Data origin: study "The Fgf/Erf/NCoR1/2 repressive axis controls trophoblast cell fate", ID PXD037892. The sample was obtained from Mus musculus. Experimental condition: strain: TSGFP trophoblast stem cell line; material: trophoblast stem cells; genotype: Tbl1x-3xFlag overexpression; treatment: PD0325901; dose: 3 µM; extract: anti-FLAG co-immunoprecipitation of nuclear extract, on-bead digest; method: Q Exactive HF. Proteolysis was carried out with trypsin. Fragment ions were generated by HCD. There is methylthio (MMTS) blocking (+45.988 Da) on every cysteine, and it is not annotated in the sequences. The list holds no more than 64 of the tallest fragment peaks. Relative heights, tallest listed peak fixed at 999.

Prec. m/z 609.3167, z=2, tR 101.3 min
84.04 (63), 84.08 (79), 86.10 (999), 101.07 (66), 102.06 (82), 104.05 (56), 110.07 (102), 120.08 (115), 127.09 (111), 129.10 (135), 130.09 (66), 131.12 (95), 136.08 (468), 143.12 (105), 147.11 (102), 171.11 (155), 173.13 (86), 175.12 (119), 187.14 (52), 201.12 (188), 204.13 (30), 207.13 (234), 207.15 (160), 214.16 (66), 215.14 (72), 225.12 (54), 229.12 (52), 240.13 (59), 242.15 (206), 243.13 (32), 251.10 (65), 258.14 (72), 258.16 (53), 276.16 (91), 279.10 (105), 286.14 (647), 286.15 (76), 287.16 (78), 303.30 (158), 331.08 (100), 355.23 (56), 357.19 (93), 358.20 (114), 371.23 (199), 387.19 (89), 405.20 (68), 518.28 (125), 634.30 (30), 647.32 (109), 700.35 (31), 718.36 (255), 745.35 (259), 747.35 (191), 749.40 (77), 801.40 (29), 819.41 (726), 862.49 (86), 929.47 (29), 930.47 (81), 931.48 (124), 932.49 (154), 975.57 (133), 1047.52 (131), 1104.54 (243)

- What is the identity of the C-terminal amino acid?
  Lysine, symbol K.

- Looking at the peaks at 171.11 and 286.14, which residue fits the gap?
  The step is 115.03; aspartate (D) has residue mass 115.03 and matches it.

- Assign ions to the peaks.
  84.04 [E-H2O immonium]; 84.08 [K-NH3 immonium]; 86.10 [L/I immonium]; 102.06 [E immonium]; 129.10 [y_1-H2O]; 130.09 [y_1-NH3]; 143.12 [a_2]; 147.11 [y_1]; 171.11 [b_2]; 187.14 [int IT-CO]; 201.12 [int DI-CO]; 215.14 [int IT]; 225.12 [int EL-H2O]; 229.12 [int DI]; 243.13 [int EL]; 258.14 [a_3]; 276.16 [y_2]; 286.14 [b_3]; 387.19 [y_3-H2O]; 405.20 [y_3]; 518.28 [y_4]; 647.32 [y_5]; 700.35 [b_7]; 718.36 [y_6]; 801.40 [y_7-H2O]; 819.41 [y_7]; 932.49 [y_8]; 1047.52 [y_9]; 1104.54 [y_10]

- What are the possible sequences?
  LGDITAELEEK (secure, 99%)

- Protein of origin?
  Signal-transducing adaptor protein 2 (Stap2, Q8R0L1), residues 392 to 402.

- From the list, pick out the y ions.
  y1, y2, y3, y4, y5, y6, y7, y8, y9 and y10.